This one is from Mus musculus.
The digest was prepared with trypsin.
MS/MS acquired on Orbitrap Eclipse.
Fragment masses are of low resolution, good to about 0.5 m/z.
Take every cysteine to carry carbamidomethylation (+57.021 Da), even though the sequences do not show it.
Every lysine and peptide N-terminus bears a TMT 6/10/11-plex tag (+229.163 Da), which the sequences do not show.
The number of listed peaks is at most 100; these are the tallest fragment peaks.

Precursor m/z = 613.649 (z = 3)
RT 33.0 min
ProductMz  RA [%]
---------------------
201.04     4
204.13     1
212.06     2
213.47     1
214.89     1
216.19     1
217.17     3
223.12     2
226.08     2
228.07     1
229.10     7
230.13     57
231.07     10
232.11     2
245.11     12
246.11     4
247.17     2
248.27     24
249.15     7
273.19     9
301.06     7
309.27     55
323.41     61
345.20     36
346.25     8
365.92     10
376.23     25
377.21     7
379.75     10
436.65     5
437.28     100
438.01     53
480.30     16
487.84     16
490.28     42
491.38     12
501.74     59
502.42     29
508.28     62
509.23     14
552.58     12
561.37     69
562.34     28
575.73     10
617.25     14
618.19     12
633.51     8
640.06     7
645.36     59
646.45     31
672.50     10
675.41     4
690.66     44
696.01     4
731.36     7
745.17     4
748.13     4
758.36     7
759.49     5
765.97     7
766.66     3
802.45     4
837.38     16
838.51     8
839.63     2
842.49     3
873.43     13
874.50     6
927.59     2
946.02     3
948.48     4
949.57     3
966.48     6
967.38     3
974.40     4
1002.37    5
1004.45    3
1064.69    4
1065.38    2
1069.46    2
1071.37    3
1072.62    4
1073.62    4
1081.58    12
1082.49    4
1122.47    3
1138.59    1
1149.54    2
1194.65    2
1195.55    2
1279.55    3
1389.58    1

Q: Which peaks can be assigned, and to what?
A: {"y1+": 376.23, "y2+": 490.28, "y3+": 561.37, "y5+": 837.38, "y6+": 966.48, "y7+": 1081.58, "y8+": 1194.65, "b1+": 345.20, "b2+": 508.28, "b3+": 645.36, "b3++": 323.41, "b4+": 758.36, "b4++": 379.75, "b5+": 873.43, "b5++": 437.28, "b6+": 1002.37, "b6++": 501.74, "b7+": 1149.54, "b7++": 575.73, "b9++": 675.41, "y6-H2O+": 948.48, "a2+": 480.30, "a3+": 617.25, "y1+ isotope": 377.21, "y2+ isotope": 491.38, "b2+ isotope": 509.23, "y3+ isotope": 562.34, "b3+ isotope": 646.45, "y5+ isotope": 838.51, "b5+ isotope": 874.50, "y6-H2O+ isotope": 949.57, "y6+ isotope": 967.38, "y7+ isotope": 1082.49}

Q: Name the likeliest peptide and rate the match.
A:
#1 DYHLDEFEANK 99%

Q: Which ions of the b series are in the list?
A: b1, b2, b3, b4, b5, b6, b7 and b9.